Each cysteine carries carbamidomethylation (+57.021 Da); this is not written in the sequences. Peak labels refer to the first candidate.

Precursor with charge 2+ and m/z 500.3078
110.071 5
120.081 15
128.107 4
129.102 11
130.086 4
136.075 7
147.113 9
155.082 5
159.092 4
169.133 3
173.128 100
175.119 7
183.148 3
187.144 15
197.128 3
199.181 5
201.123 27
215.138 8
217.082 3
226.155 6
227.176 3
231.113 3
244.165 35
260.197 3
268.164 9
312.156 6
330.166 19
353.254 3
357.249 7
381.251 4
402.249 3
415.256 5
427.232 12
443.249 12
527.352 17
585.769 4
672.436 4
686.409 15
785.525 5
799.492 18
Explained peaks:
- 129.102: y1-H2O+
- 130.086: y1-NH3+
- 147.113: y1+
- 173.128: a2+
- 199.181: int(IL-CO)
- 201.123: b2+
- 217.082: int(SE)
- 226.155: y2-H2O+
- 227.176: int(IL)
- 244.165: y2+
- 312.156: int(LSE-H2O)
- 330.166: int(LSE)
- 357.249: y3+
- 443.249: int(ILSE)
- 686.409: y6+
- 799.492: y7+
Sequences that fit:
1) SILSEILPK [99%]
Elemental formula: C46H82N10O14; Explained intensity: 65%; Source protein: DNA-directed RNA polymerase subunit beta' (rpoC, Q1LI21); Measured neutral mass: 998.601 Da

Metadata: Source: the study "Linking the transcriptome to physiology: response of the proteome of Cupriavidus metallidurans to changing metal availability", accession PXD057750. Derived from Cupriavidus metallidurans CH34. Cupriavidus metallidurans CH34 and its plasmid-free derivative AE104 were challenged with a toxic metal mix or starved of metals with EDTA and compared with untreated controls. Label-free bottom-up proteomics measured the proteome changes after 3 hours (1.5 cell duplications), in soluble and membrane fractions. Peptides were produced with trypsin as the protease. Fragment spectra were generated by HCD and measured on Orbitrap Exploris 480.